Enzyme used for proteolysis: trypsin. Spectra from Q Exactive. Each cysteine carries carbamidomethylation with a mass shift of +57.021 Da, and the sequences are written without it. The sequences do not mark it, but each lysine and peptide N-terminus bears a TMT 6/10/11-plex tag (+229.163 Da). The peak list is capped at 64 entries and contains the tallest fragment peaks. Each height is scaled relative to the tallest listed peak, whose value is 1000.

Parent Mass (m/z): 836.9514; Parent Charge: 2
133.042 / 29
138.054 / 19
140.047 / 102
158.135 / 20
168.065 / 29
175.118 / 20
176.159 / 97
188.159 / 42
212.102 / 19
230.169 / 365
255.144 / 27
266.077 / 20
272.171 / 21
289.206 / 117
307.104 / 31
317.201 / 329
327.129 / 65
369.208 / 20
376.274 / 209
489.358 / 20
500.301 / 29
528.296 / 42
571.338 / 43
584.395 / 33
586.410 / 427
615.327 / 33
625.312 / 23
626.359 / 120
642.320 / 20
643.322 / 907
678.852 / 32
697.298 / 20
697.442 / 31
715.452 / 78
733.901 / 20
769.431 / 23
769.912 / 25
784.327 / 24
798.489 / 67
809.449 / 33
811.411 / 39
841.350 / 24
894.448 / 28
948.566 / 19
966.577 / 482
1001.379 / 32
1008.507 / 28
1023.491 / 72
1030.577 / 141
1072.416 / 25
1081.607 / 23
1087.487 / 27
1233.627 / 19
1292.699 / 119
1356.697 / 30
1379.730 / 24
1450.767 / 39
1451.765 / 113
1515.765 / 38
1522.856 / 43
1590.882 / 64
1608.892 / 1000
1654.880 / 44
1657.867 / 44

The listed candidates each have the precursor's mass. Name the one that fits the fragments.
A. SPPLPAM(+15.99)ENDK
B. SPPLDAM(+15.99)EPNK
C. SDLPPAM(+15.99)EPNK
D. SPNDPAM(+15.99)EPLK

The answer is SPNDPAM(+15.99)EPLK, option D. b and y ions matched in the spectrum: 4 for A, 4 for B, 4 for C and 12 for D.

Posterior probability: 99%
Fragment matches: 212.10: int. PN | 230.17: cleaved tag | 289.21: a1 | 317.20: b1 | 327.13: int. PND | 376.27: y1 | 489.36: y2 | 500.30: a3 | 528.30: b3 | 586.41: y3 | 615.33: a4 | 625.31: b4-H2O | 643.32: b4 | 678.85: y10(2+) | 697.44: y4-H2O | 715.45: y4 | 798.49: y5-CH4SO | 811.41: b6 | 894.45: b7-CH4SO | 966.58: y7-CH4SO | 1023.49: b8-CH4SO | 1030.58: y7 | 1081.61: y8-CH4SO | 1087.49: b8 | 1233.63: b10-CH4SO | 1292.70: y10-CH4SO | 1356.70: y10